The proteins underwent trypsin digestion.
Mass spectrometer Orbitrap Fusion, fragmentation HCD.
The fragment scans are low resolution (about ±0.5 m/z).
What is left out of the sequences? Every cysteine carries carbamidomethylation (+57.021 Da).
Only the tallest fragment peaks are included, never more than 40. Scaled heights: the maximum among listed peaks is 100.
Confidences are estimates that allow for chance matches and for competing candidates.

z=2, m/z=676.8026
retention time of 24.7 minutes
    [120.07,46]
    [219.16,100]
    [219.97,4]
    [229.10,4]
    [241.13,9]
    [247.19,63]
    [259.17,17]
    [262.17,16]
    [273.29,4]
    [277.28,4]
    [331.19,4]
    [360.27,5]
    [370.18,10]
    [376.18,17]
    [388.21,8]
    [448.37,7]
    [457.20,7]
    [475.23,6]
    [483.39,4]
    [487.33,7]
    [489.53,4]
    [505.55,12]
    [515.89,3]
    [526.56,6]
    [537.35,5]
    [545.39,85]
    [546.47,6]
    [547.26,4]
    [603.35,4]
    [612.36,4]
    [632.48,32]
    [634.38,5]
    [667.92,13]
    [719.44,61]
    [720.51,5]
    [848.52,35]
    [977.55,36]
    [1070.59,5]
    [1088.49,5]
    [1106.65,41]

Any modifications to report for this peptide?
No.

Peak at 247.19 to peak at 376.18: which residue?
Taking the difference yields 128.99, in agreement with glutamate (E), residue mass 129.04.

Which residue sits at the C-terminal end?
The residue is arginine (R).

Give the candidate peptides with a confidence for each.
FVEEESSPGESR [secure]

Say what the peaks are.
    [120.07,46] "unassigned"
    [219.16,100] "a2"
    [219.97,4] "unassigned"
    [229.10,4] "b2-H2O"
    [241.13,9] "unassigned"
    [247.19,63] "b2"
    [259.17,17] "unassigned"
    [262.17,16] "y2"
    [273.29,4] "unassigned"
    [277.28,4] "unassigned"
    [331.19,4] "unassigned"
    [360.27,5] "y7^2+"
    [370.18,10] "unassigned"
    [376.18,17] "b3"
    [388.21,8] "unassigned"
    [448.37,7] "y4"
    [457.20,7] "unassigned"
    [475.23,6] "unassigned"
    [483.39,4] "unassigned"
    [487.33,7] "b4-H2O"
    [489.53,4] "y9^2+"
    [505.55,12] "unassigned"
    [515.89,3] "unassigned"
    [526.56,6] "unassigned"
    [537.35,5] "unassigned"
    [545.39,85] "y5"
    [546.47,6] "y5 isotope"
    [547.26,4] "unassigned"
    [603.35,4] "y11^2+"
    [612.36,4] "unassigned"
    [632.48,32] "y6"
    [634.38,5] "b5"
    [667.92,13] "p-H2O^2+"
    [719.44,61] "y7"
    [720.51,5] "y7 isotope"
    [848.52,35] "y8"
    [977.55,36] "y9"
    [1070.59,5] "unassigned"
    [1088.49,5] "y10-H2O"
    [1106.65,41] "y10"

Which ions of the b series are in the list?
b2, b3 and b5.

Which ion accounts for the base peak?
The ion a2 accounts for m/z 219.16: the first 2 residues (FV), charge 1+, minus CO.